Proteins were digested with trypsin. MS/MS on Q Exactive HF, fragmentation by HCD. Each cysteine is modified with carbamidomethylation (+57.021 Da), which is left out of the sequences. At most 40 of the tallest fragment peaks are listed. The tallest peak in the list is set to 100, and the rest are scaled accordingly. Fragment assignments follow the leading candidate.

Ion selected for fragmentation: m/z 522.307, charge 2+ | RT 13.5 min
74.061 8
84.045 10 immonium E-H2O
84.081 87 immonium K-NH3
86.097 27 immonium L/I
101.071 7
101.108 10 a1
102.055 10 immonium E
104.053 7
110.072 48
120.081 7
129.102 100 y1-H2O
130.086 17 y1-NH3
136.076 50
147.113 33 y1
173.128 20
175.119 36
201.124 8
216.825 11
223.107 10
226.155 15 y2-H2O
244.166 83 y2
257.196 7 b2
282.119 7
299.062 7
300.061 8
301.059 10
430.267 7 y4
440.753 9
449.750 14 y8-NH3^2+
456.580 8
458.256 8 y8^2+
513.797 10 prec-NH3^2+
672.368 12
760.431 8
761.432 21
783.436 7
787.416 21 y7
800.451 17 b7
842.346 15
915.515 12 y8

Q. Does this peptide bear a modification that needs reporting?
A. No, none to report.

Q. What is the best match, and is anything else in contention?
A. KKIEDSVPK (confidence 99%)

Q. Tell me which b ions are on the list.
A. b2 and b7.

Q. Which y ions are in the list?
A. y1, y2, y4, y7 and y8.

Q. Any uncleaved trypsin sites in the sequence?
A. 2 missed, following K1 and K2.